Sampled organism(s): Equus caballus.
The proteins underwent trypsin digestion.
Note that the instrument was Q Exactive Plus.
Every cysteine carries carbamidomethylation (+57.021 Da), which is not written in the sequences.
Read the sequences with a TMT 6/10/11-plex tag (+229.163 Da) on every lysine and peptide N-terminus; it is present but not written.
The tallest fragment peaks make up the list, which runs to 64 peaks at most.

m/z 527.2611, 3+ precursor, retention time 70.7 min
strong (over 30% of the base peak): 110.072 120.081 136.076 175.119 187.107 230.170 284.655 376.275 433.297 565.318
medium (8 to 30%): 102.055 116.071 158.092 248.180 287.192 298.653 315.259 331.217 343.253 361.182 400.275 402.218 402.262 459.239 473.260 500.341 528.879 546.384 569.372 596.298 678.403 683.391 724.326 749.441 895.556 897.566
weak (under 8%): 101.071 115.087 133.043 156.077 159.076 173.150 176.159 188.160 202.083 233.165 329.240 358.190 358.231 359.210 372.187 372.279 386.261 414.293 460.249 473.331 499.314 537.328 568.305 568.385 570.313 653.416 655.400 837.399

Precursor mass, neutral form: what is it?
1578.761 Da, i.e. (m/z − 1.00728) × 3.

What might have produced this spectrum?
GDGHFITFDGER (0.99)

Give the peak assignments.
102.055 imm(E)
110.072 imm(H)
120.081 imm(F)
158.092 y1-NH3
175.119 y1
230.170 tag ion
287.192 b1
298.653 b4++
361.182 y3
372.187 b5++
402.218 b2
459.239 b3
568.305 a4
596.298 b4
724.326 y6

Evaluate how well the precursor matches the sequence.
Error -0.9 ppm vs. calculated m/z 527.2616.

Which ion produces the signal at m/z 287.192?
Ion: b1. m/z: 287.192. Corresponds to the first residue (G), charge 1+.

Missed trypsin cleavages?
None were missed.

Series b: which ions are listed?
b1, b2, b3, b4 and b5.